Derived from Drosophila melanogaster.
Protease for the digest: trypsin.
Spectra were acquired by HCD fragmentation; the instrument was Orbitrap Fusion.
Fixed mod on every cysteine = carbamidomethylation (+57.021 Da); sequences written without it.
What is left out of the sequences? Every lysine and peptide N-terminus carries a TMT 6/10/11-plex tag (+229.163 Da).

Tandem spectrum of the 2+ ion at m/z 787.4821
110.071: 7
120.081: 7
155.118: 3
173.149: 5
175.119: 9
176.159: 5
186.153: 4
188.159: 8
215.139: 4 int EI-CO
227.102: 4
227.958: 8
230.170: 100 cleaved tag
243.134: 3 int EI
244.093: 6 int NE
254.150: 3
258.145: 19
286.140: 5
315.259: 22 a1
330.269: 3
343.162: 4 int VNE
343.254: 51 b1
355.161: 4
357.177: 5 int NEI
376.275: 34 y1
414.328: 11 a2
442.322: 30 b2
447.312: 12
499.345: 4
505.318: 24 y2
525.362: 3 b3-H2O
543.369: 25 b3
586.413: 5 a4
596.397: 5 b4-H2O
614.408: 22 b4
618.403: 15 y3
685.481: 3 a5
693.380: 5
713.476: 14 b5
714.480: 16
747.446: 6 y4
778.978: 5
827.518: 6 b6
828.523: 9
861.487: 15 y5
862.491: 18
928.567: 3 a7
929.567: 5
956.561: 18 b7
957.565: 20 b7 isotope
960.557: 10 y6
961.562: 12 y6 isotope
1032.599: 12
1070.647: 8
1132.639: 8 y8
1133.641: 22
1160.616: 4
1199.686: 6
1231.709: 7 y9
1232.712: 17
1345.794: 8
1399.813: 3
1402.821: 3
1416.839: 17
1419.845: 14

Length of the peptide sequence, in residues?
It contains 10 residues.

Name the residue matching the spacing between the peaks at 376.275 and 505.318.
Difference 129.043, in line with glutamate (E) (residue mass 129.043).

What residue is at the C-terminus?
Residue: lysine (K).

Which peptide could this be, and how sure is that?
LVTAVNEIEK
Confidence: almost certain, 99%

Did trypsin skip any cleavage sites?
No site was missed.

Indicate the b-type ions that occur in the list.
b1, b2, b3, b4, b5, b6 and b7.

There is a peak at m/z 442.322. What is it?
That peak, m/z 442.322, is b2: the first 2 residues (LV), charge 1+.

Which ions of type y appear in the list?
y1, y2, y3, y4, y5, y6, y8 and y9.